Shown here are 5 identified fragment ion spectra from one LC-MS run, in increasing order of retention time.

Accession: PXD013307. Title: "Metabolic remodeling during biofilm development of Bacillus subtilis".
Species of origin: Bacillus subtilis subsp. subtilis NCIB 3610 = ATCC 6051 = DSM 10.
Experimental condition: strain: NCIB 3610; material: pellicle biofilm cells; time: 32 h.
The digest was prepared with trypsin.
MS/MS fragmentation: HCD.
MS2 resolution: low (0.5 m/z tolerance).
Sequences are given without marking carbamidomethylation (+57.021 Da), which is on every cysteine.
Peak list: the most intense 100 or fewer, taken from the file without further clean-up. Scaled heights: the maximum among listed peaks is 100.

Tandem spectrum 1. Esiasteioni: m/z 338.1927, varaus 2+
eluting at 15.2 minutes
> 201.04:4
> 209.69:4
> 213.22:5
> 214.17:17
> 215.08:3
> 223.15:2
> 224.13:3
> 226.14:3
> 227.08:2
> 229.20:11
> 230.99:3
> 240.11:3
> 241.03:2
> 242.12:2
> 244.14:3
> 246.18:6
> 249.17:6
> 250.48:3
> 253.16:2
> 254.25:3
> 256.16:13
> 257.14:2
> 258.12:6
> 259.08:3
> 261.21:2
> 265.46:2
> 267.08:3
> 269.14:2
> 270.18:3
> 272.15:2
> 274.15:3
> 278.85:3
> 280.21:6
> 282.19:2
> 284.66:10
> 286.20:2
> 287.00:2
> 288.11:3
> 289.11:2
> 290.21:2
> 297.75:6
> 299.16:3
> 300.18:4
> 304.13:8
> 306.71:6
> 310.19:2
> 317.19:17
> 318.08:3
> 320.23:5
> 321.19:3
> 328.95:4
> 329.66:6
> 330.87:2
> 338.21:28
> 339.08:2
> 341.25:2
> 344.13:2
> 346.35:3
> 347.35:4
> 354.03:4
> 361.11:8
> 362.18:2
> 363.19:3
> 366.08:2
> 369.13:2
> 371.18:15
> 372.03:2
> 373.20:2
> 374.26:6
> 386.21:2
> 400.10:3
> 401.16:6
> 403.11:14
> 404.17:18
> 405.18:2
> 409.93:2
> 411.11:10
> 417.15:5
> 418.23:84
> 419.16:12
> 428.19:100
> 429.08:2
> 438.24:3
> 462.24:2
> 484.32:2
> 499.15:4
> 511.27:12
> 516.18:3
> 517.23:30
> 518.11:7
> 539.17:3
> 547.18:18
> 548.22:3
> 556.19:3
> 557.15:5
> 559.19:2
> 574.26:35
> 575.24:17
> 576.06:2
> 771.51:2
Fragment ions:
418.23 y_4
574.26 y_6
517.23 y_5
317.19 y_3
575.24 y_6 13C
419.16 y_4 13C
229.20 y_2-NH3
518.11 y_5 13C
246.18 y_2
258.12 b_3
401.16 y_4-NH3
300.18 y_3-NH3
240.11 b_3-H2O
299.16 y_3-H2O
Possible peptides:
#1 TGVTAAR | 0.99
Modifications: none

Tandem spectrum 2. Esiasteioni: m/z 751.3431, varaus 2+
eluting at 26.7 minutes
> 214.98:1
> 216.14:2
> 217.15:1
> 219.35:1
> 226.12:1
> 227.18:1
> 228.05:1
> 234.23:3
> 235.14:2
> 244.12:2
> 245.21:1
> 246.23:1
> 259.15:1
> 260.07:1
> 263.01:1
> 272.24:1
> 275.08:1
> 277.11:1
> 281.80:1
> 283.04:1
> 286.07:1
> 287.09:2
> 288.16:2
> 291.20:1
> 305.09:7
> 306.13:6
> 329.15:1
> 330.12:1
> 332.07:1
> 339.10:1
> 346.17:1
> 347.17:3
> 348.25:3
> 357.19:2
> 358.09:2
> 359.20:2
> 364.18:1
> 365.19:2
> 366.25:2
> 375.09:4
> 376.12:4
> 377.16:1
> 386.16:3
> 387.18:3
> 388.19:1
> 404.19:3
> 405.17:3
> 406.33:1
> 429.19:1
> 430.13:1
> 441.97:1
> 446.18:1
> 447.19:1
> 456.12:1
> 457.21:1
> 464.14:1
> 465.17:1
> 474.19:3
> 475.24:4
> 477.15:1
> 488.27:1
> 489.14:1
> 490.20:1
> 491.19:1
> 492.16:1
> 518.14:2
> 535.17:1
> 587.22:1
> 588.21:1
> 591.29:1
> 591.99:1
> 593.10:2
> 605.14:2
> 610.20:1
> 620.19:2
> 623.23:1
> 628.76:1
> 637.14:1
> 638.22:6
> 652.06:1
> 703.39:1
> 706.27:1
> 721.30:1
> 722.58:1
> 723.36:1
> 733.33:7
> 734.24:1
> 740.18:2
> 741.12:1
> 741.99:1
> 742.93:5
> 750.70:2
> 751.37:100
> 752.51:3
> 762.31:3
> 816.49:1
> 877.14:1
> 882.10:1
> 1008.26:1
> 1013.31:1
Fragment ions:
638.22 y_11^2
762.31 y_7
347.17 b_3-H2O
740.18 b_6
620.19 y_5
365.19 b_3
477.15 b_4-NH3
1013.31 b_9
723.36 b_6-NH3
489.14 y_4
1008.26 y_9
741.12 b_6 13C
Possible peptides:
#1 RAHEMDAAMWGAR | 0.98
Modifications: none

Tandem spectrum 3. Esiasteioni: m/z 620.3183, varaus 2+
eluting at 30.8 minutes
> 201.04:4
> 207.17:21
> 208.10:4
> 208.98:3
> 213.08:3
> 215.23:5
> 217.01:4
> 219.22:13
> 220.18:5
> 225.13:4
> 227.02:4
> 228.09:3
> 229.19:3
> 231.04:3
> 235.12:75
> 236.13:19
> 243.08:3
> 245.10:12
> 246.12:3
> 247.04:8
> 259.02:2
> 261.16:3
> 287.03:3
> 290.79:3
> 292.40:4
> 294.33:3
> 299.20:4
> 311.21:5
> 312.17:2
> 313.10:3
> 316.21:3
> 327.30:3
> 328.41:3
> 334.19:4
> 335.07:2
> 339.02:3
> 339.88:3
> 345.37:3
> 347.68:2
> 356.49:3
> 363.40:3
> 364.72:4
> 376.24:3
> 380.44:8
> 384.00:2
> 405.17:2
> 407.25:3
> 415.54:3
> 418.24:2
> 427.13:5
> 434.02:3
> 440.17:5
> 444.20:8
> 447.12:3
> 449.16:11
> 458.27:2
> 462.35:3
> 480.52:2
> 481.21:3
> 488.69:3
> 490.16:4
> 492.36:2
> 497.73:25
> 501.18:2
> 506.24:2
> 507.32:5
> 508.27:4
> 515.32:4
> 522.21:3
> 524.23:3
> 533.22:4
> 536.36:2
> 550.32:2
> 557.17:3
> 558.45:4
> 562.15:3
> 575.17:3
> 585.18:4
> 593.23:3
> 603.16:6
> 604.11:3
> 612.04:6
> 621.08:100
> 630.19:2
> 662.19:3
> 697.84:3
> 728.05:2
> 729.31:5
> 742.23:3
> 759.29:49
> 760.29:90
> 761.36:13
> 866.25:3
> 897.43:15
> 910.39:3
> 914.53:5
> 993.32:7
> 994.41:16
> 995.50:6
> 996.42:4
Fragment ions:
759.29 y_7
497.73 y_9^2
219.22 a_2
449.16 y_8^2
247.04 b_2
380.44 y_7^2
444.20 y_4
993.32 y_9
481.21 b_4
316.21 a_3
662.19 y_6
Possible peptides:
#1 FVPHPFAPGDR | 0.99
Modifications: none

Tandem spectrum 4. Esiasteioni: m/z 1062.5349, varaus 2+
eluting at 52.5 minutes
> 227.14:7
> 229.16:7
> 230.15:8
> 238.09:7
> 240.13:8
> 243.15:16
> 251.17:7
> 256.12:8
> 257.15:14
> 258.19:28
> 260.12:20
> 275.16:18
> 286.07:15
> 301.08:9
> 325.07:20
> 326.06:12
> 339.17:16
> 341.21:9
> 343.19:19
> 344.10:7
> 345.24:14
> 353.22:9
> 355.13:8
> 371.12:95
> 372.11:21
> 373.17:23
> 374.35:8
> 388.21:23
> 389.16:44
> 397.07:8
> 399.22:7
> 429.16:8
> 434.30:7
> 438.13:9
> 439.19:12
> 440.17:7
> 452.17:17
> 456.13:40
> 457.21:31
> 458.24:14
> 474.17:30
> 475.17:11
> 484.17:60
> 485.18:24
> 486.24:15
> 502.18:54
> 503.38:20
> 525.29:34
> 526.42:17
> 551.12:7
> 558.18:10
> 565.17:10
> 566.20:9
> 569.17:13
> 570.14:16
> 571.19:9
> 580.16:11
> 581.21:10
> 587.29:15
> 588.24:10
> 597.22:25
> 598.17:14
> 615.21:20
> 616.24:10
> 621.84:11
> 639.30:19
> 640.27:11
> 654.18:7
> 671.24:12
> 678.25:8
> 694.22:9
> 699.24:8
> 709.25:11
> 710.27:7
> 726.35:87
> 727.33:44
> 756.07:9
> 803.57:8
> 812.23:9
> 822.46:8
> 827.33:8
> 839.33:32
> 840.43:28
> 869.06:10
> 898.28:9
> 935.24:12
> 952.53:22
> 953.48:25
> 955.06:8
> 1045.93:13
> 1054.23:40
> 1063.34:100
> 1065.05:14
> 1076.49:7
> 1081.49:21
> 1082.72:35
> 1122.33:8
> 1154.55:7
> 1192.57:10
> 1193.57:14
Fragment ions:
371.12 b_4-H2O
726.35 y_6
484.17 b_5-H2O
502.18 b_5
389.16 b_4
727.33 y_6 13C
525.29 y_4
839.33 y_7
474.17 a_5
597.22 b_6-H2O
485.18 b_5-H2O 13C
388.21 y_3
952.53 y_8
372.11 b_4-H2O 13C
1081.49 y_9
615.21 b_6
639.30 y_5
275.16 y_2
587.29 a_6
257.15 y_2-H2O
616.24 b_6 13C
1192.57 y_10-NH3
256.12 b_3-H2O
822.46 y_7-NH3
827.33 b_8-NH3
1154.55 b_11-H2O
Possible peptides:
#1 ESGDLINDAQELISNHLQK | 0.99
Modifications: none

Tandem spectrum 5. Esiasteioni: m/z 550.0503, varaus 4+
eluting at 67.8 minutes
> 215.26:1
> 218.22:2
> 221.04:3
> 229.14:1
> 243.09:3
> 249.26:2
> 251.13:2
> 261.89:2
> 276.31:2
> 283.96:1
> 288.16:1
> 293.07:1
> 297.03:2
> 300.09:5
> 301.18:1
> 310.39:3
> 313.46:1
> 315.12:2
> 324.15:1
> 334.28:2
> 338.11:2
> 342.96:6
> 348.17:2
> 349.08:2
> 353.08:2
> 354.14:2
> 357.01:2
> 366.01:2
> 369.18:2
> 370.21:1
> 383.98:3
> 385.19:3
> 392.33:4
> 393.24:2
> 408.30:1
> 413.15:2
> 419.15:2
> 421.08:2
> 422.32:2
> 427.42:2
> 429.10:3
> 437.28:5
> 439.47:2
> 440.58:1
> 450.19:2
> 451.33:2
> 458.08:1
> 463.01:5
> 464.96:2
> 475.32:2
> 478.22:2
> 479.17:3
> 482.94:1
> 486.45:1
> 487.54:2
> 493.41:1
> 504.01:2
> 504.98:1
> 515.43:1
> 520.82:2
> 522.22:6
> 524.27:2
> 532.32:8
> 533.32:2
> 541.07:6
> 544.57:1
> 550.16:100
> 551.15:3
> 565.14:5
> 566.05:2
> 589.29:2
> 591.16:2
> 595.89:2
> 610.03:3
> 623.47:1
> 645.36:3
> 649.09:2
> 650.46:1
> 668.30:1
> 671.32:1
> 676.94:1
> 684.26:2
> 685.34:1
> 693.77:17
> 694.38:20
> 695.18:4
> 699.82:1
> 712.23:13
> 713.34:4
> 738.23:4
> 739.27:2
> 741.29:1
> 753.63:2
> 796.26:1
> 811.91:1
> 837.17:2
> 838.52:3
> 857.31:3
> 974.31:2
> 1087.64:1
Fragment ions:
693.77 y_12^2
712.23 b_6
565.14 b_5
738.23 y_6
713.34 b_6 13C
645.36 y_11^2
610.03 y_10^2
837.17 y_7
338.11 b_3
974.31 y_8
478.22 y_4
349.08 y_3
566.05 b_5 13C
451.33 b_4
218.22 y_2
739.27 y_6 13C
591.16 y_5
1087.64 y_9
Possible peptides:
#1 VTHINFVPAMLHVFLEMAK | 0.99
Modifications: none